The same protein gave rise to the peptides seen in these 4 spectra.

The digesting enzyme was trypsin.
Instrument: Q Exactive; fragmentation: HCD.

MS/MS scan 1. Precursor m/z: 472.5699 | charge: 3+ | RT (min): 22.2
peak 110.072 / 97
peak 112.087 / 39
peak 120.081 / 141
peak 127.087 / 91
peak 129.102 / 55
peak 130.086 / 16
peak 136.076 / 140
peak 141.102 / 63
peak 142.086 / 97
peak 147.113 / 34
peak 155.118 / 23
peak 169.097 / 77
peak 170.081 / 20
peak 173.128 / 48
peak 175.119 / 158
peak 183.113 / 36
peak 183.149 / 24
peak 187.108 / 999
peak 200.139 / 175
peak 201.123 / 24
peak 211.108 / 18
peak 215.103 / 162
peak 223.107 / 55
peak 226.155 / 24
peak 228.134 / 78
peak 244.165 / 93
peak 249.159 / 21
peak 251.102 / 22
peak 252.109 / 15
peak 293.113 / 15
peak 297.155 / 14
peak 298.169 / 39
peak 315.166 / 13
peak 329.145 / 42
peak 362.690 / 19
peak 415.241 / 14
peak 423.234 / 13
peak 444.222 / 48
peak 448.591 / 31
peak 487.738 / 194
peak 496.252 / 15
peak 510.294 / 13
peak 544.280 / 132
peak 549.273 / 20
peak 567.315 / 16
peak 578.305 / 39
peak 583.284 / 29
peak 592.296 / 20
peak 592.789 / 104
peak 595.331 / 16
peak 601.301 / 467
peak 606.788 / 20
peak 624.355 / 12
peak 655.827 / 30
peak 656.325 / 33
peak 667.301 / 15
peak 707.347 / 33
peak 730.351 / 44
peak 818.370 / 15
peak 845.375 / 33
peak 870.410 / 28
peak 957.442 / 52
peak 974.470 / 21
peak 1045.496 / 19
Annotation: a2 (187.108) | y9++ (601.301) | y7++ (487.738) | NL-CO internal (200.139) | b2 (215.103) | y1 (175.119) | imm Y (136.076) | y8++ (544.280) | y9-NH3++ (592.789) | NL internal (228.134) | SY-CO internal (223.107) | y7-NH3 (957.442) | LS-CO internal (173.128) | y6++ (444.222) | b3 (329.145) | y4++ (298.169) | imm R-NH3 (112.087) | y4-NH3 (578.305) | LS-H2O internal (183.113) | y5-NH3 (707.347) | y6-NH3 (870.410) | LS internal (201.123) | SY internal (251.102) | y7 (974.470) | y9-H2O++ (592.296) | y5++ (362.690) | y4 (595.331) | YE internal (293.113) | NLS-H2O internal (297.155) | y3-NH3 (415.241) | NLS internal (315.166)
Match: DVNLSYEYTRR, almost certain, 99%

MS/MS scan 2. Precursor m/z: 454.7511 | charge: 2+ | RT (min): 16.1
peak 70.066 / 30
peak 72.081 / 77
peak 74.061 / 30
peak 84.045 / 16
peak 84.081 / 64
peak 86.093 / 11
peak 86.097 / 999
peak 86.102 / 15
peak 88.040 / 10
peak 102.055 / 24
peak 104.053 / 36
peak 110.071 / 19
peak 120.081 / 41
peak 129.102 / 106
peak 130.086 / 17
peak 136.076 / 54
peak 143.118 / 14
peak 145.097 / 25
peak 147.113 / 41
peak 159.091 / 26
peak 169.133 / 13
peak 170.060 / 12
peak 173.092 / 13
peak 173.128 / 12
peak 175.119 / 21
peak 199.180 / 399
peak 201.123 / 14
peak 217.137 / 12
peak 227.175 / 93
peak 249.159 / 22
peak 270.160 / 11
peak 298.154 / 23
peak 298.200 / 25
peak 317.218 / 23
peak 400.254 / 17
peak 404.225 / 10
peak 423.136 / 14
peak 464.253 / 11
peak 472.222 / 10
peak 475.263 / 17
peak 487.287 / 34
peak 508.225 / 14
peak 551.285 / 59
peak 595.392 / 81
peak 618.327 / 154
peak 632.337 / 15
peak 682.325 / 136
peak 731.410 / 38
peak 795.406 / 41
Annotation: imm L/I (86.097) | a2 (199.180) | y6-CH4SO (618.327) | y6 (682.325) | y1-H2O (129.102) | b2 (227.175) | imm K-NH3 (84.081) | y5 (551.285) | y1 (147.113) | y7 (795.406) | y7-CH4SO (731.410) | imm M (104.053) | y5-CH4SO (487.287) | y3 (317.218) | y1-NH3 (130.086) | y4-CH4SO (400.254) | MSM[Oxidation]G internal (423.136) | y4 (464.253)
Match: LLMSM[Oxidation]GLK, almost certain, 99%

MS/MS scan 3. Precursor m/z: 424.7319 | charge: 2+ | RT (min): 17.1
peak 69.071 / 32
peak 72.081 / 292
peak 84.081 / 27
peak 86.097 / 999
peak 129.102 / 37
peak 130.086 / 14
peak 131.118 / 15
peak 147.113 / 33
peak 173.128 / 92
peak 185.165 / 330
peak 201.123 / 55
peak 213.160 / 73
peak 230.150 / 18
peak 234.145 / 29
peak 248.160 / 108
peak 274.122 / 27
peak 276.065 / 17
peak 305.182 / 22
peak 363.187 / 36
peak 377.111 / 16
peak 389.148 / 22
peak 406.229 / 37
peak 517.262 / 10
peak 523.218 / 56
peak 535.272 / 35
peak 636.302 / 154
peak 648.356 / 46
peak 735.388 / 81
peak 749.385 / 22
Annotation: imm L/I (86.097) | a2 (185.165) | imm V (72.081) | y5 (636.302) | y2 (248.160) | b2 (213.160) | y4 (523.218) | y1-H2O (129.102) | y3 (363.187) | y1 (147.113) | imm K-NH3 (84.081) | LC[Carbamidomethyl] internal (274.122) | y6 (749.385) | LC[Carbamidomethyl]D internal (389.148) | y2-H2O (230.150) | C[Carbamidomethyl]D internal (276.065) | C[Carbamidomethyl]DT internal (377.111) | y1-NH3 (130.086)
Match: VILC[Carbamidomethyl]DTK, almost certain, 99%

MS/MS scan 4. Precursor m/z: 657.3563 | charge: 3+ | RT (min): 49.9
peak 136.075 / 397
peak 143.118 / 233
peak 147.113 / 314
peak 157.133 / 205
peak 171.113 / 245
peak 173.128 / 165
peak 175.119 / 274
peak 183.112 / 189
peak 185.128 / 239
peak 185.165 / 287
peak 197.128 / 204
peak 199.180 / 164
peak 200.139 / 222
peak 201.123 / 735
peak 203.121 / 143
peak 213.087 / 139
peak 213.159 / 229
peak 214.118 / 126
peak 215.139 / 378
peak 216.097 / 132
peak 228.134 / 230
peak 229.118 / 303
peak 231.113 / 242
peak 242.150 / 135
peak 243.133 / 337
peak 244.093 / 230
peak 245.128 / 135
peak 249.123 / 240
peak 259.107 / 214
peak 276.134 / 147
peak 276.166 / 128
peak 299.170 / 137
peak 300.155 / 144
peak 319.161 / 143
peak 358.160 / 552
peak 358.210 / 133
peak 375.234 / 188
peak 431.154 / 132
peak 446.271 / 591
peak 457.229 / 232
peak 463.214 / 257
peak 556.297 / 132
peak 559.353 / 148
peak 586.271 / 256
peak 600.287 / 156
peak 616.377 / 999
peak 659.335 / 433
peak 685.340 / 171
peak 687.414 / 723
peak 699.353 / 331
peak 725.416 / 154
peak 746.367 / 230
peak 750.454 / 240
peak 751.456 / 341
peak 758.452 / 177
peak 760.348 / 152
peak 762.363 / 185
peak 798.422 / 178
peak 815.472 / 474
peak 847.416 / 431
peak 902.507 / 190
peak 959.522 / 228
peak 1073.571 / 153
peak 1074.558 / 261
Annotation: y6 (616.377) | y7 (687.414) | y4 (446.271) | b3 (358.160) | y9 (815.472) | a2 (215.139) | b2 (243.133) | b6 (699.353) | y1 (175.119) | DIEV internal (457.229) | y11 (959.522) | y10 (902.507) | y3 (375.234) | b7 (798.422) | y8 (758.452) | b5 (600.287) | y12 (1073.571) | y5 (559.353) | AGI internal (242.150) | y3-NH3 (358.210) | SGA internal (216.097) | y2 (276.166)
Match: IEDIEVVVNGSGAAGIAVTR, almost certain, 99%

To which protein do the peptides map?
Malic protein NAD-binding protein (Cthe_0344, A3DCA3, Acetivibrio thermocellus).

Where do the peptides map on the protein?
DVNLSYEYTRR (50-60), IEDIEVVVNGSGAAGIAVTR (182-201), LLMSMGLK (202-209), VILCDTK (211-217).

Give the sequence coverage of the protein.
Residues covered: 46; residues in the protein: 390; coverage: 12%.